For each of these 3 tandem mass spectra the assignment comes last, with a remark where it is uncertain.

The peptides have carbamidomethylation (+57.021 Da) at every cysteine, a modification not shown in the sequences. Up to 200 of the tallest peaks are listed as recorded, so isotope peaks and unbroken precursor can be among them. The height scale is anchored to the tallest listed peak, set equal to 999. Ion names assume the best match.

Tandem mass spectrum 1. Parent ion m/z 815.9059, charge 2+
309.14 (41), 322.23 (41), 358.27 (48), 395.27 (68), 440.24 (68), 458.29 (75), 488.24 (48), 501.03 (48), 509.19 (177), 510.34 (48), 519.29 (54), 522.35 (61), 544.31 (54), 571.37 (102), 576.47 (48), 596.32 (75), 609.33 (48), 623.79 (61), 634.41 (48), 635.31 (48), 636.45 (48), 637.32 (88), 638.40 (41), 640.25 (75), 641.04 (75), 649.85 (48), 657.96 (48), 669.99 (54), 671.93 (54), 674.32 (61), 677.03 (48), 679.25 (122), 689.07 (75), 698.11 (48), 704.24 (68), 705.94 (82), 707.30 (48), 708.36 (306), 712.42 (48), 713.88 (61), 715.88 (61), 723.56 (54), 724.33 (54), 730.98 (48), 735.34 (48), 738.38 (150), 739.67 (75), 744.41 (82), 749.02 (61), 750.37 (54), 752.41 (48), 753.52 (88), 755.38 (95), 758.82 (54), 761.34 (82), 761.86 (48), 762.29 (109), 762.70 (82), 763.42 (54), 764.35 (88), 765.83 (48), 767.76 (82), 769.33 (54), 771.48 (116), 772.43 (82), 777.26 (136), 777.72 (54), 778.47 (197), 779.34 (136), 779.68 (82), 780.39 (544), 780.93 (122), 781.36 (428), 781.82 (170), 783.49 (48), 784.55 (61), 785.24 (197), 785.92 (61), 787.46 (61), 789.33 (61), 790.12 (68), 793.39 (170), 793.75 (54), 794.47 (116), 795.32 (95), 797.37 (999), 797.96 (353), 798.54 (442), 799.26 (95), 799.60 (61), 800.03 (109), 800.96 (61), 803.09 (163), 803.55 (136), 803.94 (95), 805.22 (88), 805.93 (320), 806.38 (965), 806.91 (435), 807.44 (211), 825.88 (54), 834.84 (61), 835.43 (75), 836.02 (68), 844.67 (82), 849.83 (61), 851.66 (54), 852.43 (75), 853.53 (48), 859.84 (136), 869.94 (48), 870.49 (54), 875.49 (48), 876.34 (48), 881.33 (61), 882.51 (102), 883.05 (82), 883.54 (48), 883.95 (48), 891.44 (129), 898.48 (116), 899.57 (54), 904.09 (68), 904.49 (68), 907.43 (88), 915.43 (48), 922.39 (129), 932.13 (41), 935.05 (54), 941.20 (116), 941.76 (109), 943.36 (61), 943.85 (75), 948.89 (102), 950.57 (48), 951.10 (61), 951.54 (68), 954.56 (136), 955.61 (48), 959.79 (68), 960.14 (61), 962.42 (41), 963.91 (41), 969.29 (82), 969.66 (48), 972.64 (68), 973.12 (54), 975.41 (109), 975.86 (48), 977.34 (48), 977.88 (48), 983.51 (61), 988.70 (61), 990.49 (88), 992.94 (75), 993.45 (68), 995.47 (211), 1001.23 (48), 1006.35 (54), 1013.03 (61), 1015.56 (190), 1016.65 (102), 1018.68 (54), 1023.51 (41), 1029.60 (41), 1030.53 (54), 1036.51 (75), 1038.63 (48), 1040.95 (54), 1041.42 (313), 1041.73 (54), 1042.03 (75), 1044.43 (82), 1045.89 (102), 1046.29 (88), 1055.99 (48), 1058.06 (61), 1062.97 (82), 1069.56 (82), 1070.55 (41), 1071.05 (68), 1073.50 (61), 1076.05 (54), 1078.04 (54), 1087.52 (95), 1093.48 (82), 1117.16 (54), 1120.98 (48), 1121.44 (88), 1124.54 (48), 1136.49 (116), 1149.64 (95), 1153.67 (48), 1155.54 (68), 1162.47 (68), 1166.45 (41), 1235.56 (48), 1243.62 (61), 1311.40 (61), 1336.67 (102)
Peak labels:
- y3, 395.27
- y4, 509.19
- y5, 637.32
- y6, 708.36
- y8, 954.56
- y9, 1041.42
- y11, 1243.62
- b5, 458.29
- b9, 922.39
- b10, 993.45
- b11, 1121.44
- b12, 1235.56
- b13, 1336.67
- b5-H2O, 440.24
- b6-H2O, 571.37
- b10-H2O, 975.41
- parent-H2O 2+, 806.38
- y4 M+1, 510.34
- y5 M+1, 638.40
- y8 M+1, 955.61
Top candidate: SLDAAMSFVAQNTFK at M+1 - 90%
PTMs: none
Cleavages seen: 9 of 14

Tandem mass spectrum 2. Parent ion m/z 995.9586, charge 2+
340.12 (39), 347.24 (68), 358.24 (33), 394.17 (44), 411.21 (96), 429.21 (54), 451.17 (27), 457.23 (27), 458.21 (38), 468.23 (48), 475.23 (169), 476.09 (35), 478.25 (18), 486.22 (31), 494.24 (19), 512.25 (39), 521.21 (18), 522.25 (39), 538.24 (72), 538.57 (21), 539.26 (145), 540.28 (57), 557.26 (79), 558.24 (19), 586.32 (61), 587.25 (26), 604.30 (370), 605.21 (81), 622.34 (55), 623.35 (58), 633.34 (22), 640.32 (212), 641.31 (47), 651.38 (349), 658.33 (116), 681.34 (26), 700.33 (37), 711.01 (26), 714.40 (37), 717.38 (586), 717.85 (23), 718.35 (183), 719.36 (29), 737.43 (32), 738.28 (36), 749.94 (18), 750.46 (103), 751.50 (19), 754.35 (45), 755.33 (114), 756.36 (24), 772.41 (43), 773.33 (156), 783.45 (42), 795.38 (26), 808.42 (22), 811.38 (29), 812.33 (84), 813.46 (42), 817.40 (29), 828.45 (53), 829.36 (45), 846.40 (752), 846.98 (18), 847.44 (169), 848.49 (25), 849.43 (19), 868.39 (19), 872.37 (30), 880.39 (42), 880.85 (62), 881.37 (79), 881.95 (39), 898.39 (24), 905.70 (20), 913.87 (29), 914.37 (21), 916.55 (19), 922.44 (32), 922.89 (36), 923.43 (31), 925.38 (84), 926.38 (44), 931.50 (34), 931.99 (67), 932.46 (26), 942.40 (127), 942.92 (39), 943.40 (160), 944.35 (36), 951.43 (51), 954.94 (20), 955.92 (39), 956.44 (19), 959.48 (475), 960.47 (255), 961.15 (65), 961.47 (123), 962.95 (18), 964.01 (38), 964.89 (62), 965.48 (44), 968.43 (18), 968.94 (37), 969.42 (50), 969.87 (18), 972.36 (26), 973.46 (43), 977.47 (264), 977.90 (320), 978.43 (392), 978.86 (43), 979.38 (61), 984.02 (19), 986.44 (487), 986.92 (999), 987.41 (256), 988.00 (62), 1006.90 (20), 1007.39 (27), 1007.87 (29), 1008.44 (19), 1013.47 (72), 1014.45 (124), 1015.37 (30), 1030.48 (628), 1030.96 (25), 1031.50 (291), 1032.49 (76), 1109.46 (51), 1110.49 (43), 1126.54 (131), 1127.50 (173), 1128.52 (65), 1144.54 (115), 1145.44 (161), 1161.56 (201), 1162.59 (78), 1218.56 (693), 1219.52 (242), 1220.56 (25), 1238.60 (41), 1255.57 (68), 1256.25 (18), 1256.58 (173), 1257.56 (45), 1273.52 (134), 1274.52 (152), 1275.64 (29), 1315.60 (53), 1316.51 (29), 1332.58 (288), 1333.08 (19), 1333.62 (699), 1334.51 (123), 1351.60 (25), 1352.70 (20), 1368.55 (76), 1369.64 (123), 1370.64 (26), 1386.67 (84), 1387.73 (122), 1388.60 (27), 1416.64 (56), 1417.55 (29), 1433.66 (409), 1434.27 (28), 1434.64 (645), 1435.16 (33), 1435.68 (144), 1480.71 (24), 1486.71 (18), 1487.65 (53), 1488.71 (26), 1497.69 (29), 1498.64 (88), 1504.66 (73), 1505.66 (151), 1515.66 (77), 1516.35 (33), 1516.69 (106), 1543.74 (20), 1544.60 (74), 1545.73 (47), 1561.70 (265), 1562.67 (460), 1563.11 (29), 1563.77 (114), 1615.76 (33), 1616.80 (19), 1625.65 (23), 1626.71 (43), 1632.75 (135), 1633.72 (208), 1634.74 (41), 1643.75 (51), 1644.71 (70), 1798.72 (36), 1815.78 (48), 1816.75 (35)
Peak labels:
- y3, 347.24
- y4, 475.23
- y5, 604.30
- y6, 717.38
- y7, 846.40
- y8, 959.48
- y9, 1030.48
- y10, 1161.56
- y11, 1218.56
- y12, 1333.62
- y13, 1434.64
- y14, 1505.66
- y15, 1562.67
- y16, 1633.72
- b4, 358.24
- b5, 429.21
- b6, 486.22
- b7, 557.26
- b8, 658.33
- b9, 773.33
- b12, 1032.49
- b13, 1145.44
- b14, 1274.52
- b15, 1387.73
- b16, 1516.69
- b17, 1644.71
- y4-H2O, 457.23
- y6-NH3, 700.33
- y8-NH3, 942.40
- y9-NH3, 1013.47
- y10-NH3, 1144.54
- y12-H2O, 1315.60
- y13-H2O, 1416.64
- y14-H2O, 1487.65
- y16-H2O, 1615.76
- b4-H2O, 340.12
- b5-H2O, 411.21
- b6-H2O, 468.23
- b7-H2O, 539.26
- b8-H2O, 640.32
- b9-H2O, 755.33
- b10-H2O, 812.33
- b11-H2O, 943.40
- b12-H2O, 1014.45
- b13-H2O, 1127.50
- b14-H2O, 1256.58
- b15-H2O, 1369.64
- b16-H2O, 1498.64
- b17-H2O, 1626.71
- b19-H2O, 1798.72
- parent-H2O 2+, 986.92
- y4 M+1, 476.09
- b7 M+1, 558.24
- y5 M+1, 605.21
- b10-H2O M+1, 813.46
- y10 M+1, 1162.59
- y11 M+1, 1219.52
- b14 M+1, 1275.64
- y12 M+1, 1334.51
- b15 M+1, 1388.60
- y16 M+1, 1634.74
Top candidate: AGTQAGATN(deam)GMALELEQGDR - 99%
PTMs: deamidation on N9
Cleavages seen: 14 of 19

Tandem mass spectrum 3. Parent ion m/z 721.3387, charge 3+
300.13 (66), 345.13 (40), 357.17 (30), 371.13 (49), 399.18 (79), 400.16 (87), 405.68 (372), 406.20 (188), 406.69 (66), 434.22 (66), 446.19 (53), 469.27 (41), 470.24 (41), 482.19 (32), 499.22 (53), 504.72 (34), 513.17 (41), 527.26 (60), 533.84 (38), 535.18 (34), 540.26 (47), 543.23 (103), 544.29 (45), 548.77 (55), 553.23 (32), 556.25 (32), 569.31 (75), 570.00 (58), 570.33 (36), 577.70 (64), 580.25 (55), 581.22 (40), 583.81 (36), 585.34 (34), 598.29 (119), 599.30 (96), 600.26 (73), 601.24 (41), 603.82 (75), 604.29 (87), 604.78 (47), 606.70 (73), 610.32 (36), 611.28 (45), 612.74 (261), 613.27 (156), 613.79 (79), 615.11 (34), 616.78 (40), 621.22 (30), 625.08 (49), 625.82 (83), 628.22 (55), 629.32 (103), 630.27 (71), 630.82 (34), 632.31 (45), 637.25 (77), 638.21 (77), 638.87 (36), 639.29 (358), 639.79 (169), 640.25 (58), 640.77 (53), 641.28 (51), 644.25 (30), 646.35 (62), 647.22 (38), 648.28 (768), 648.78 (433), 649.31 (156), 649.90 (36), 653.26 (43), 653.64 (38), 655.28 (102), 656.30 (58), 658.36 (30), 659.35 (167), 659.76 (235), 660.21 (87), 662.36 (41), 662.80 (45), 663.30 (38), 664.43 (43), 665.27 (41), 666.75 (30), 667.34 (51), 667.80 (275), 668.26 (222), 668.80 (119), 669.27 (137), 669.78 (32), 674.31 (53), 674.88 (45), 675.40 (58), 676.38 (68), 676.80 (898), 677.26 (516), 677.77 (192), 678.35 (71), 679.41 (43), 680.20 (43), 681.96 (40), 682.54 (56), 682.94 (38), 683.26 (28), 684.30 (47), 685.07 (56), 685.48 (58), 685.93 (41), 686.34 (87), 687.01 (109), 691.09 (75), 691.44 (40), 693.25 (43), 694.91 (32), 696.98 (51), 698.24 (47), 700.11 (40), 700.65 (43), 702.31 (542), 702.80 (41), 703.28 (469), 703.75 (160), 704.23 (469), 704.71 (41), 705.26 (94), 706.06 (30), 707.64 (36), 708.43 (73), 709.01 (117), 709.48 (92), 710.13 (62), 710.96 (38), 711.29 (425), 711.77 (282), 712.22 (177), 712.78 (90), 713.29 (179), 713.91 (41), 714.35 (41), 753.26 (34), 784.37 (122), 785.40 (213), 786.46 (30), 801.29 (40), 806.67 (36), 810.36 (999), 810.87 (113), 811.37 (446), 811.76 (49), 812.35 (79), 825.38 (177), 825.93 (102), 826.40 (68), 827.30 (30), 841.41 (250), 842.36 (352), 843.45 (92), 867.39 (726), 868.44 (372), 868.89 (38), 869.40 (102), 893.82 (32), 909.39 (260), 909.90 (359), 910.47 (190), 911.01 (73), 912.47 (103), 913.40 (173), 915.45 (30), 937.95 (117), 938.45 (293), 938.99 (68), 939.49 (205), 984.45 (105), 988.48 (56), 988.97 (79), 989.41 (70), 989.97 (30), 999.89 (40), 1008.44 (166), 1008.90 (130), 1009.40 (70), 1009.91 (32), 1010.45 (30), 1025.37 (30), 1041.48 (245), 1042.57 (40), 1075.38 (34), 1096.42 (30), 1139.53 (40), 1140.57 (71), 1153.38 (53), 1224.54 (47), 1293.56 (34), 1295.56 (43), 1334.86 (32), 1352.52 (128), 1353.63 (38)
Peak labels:
- y4, 446.19
- y5, 543.23
- y7, 713.29
- y8, 810.36
- y8 2+, 405.68
- y9, 867.39
- y10, 938.45
- y18 2+, 825.38
- y20 2+, 909.90
- y21 2+, 937.95
- y23 3+, 702.31
- b4, 345.13
- b11, 1025.37
- b12, 1096.42
- b14, 1224.54
- b14 2+, 612.74
- b15, 1295.56
- b15 2+, 648.28
- b16, 1352.52
- b16 2+, 676.80
- b19 2+, 810.87
- b23 2+, 1008.90
- b15-H2O 2+, 639.29
- b16-H2O 2+, 667.80
- y5 M+1, 544.29
- y9 M+1, 868.44
- b16 M+1, 1353.63
Top candidate: GETGPAGRP(ox)GEAGAAGPP(ox)GPP(ox)GEK - 65%; else anything else - 35%

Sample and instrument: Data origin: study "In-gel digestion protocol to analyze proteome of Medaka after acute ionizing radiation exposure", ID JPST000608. Enzymatic digestion was performed using trypsin. Fragment masses are of low resolution, good to about 0.5 m/z.